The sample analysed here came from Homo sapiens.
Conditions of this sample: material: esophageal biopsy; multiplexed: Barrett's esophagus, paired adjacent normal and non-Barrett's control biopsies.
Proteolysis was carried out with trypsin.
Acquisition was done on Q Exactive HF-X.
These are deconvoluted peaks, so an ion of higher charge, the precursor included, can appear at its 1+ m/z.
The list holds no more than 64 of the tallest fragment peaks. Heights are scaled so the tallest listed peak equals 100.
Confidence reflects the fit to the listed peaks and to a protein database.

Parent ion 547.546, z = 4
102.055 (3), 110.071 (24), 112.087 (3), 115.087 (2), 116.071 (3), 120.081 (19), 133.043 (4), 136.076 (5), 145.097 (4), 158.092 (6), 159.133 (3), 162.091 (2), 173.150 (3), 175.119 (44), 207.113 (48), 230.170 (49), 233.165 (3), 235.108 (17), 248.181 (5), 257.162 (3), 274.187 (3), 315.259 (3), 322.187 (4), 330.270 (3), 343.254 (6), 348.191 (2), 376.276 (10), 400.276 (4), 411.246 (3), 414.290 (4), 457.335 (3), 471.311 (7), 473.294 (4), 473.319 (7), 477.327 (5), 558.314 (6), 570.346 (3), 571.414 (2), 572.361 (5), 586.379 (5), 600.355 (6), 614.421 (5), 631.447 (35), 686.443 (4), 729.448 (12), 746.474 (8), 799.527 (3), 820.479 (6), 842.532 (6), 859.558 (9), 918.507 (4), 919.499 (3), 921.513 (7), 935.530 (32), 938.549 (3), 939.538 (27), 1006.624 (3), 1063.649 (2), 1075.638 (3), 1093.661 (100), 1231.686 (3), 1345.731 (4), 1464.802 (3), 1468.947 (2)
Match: [TMT6plex]-LAGEC[Carbamidomethyl]GGK[TMT6plex]NFHFVHR - 0.95
PTMs: a TMT 6/10/11-plex tag on the N-terminus, carbamidomethylation on C5 and a TMT 6/10/11-plex tag on K8 | Molecular formula: C92[13C]8H153N27[15N]2O24S | Backbone bonds with an ion: 10 of 14 | Protein match: Delta-1-pyrroline-5-carboxylate dehydrogenase, mitochondrial (ALDH4A1, P30038) | Species: Homo sapiens | Stretches of unproven order: C5-K8, V13-H14
Peaks accounted for:
| m/z | ion |
|---|---|
| 230.170 | tag ion |
| 175.119 | y1 |
| 110.071 | imm. H |
| 120.081 | imm. F |
| 471.311 | b3 |
| 558.314 | y4 |
| 600.355 | b4 |
| 158.092 | y1-NH3 |
| 343.254 | b1 |
| 572.361 | a4 |
| 1345.731 | b9 |
| 414.290 | b2 |
| 133.043 | imm. C(cam) |
| 112.087 | imm. R-NH3 |
| 1231.686 | b8 |
| 411.246 | y3 |
| 315.259 | a1 |
| 102.055 | imm. E |
| 348.191 | y5²⁺ |